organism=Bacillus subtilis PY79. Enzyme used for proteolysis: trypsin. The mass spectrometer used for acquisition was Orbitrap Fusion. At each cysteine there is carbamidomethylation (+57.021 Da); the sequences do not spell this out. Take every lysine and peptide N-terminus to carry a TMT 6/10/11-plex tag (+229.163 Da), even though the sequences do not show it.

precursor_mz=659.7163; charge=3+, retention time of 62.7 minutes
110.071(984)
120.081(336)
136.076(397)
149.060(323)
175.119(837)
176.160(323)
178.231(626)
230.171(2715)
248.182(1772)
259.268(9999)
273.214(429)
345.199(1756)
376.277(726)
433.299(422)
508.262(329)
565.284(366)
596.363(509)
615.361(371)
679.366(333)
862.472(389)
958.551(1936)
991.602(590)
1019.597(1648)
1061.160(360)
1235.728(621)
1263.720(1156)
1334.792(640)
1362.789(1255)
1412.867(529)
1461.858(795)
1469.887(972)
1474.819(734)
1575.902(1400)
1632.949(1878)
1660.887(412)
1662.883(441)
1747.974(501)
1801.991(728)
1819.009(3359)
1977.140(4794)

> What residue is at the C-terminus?
Arginine, written R.

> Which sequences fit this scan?
DYGPKPFVVNINR
How sure: 0.99
Runners-up: -

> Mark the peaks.
120.081 [immonium F], 136.076 [immonium Y], 175.119 [y1], 230.171 [tag ion], 345.199 [b1], 508.262 [b2], 565.284 [b3], 615.361 [y5], 958.551 [y8], 991.602 [a5], 1019.597 [b5], 1235.728 [a7], 1263.720 [b7], 1334.792 [a8], 1362.789 [b8], 1412.867 [y10], 1461.858 [b9], 1469.887 [y11], 1575.902 [b10], 1632.949 [y12], 1977.140 [parent]

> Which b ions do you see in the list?
b1, b2, b3, b5, b7, b8, b9 and b10.